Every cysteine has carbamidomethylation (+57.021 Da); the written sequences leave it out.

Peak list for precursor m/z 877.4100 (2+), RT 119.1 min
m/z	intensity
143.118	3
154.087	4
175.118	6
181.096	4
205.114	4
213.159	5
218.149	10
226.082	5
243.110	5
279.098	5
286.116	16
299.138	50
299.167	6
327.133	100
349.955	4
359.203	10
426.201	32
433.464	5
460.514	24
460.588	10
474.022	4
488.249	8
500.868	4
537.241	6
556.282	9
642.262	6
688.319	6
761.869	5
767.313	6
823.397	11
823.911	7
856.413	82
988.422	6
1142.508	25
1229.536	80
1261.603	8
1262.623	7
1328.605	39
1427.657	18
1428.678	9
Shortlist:
#1 YYVVSGNDPAAEEPSR - 0.99
Elemental formula: C76H112N20O28
Error: +5.7 ppm
Cleavages seen: 9 of 15
From protein: Microtubule-associated protein 1B (MAP1B, P46821)
Species: Homo sapiens
Annotation:
327.133,b2
856.413,y8
1229.536,y12
299.138,a2
1328.605,y13
426.201,b3
1142.508,y11
359.203,y3
488.249,y4
688.319,y6
175.118,y1

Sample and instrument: The sample was sourced from Homo sapiens. SILAC arginine labelling, urea lysis, 1:1 mixing, Lys-C and trypsin digestion, HILIC peptide fractionation, nano reversed-phase C18 50 cm column LC-MS/MS on a Q Exactive, Top10 data-dependent acquisition. Conditions of this sample: strain: U2OS; material: whole cell lysate; method: SILAC (light vs heavy arginine), Q Exactive Top10 DDA. Method used for fragmentation: HCD.